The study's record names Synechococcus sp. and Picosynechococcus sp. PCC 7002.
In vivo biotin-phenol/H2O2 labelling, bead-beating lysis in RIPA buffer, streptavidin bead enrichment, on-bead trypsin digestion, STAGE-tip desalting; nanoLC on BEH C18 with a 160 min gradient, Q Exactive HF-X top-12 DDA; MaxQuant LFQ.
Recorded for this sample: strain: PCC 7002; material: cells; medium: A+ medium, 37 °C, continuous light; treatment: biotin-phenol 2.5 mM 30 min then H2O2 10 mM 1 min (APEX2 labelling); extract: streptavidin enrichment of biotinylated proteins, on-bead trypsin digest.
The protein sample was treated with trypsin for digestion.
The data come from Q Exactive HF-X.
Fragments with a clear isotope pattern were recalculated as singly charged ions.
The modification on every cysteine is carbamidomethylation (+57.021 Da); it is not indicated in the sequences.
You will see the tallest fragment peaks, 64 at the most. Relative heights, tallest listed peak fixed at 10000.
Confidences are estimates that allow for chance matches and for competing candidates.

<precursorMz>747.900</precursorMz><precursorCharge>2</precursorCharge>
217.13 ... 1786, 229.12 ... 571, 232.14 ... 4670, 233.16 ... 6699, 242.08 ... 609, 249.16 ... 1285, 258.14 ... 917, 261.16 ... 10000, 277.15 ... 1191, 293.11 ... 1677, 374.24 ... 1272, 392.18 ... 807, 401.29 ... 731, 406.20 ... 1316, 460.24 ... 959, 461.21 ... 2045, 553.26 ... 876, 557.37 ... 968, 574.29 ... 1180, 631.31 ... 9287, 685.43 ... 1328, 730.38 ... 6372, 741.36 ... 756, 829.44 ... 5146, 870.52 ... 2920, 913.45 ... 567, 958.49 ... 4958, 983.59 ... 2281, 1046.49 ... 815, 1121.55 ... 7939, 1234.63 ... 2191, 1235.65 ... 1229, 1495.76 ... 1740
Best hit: LFIYEVVGLGGDGR [0.99]
Share of listed intensity explained: 80%
Backbone bonds with an ion: 9 of 13
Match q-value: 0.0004
From protein: Ferredoxin--NADP reductase (petH, P31973)
Residues: 20-33
Ions assigned: 232.14: y2; 461.21: y5; 574.29: y6; 631.31: y7; 730.38: y8; 829.44: y9; 958.49: y10; 1121.55: y11; 1234.63: y12; 261.16: b2; 374.24: b3; 233.16: a2; 229.12: internal-EV; 249.16: internal-IY-CO; 277.15: internal-IY; 293.11: internal-YE; 392.18: internal-YEV; 406.20: internal-IYE; 553.26: internal-FIYE